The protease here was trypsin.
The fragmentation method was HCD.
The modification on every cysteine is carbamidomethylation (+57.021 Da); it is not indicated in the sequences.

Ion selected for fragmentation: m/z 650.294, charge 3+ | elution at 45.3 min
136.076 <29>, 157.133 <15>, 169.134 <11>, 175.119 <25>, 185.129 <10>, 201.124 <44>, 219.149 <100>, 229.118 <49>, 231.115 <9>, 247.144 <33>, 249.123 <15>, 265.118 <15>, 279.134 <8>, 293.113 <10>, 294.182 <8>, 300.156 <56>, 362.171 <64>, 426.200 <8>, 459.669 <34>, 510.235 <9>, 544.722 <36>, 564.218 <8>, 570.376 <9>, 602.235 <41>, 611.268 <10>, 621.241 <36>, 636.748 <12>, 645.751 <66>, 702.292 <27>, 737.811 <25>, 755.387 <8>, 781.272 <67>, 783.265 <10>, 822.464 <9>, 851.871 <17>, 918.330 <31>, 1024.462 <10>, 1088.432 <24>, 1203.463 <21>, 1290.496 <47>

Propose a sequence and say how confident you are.
FVDLAISN(+0.98)GLHCGGCGDR 99%

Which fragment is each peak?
{"219.149": "a2", "781.272": "y7", "645.751": "y12^2", "362.171": "b3", "300.156": "internal DLA", "229.118": "internal DL", "1290.496": "y12", "201.124": "internal IS", "602.235": "y11^2", "621.241": "y6", "544.722": "y10^2", "459.669": "y8^2", "247.144": "b2", "918.330": "y8", "702.292": "y13^2", "737.811": "y14^2", "175.119": "y1", "1088.432": "y10", "1203.463": "y11", "851.871": "y16^2", "157.133": "internal LA-CO", "636.748": "y12-H2O^2", "185.129": "internal LA", "564.218": "y5"}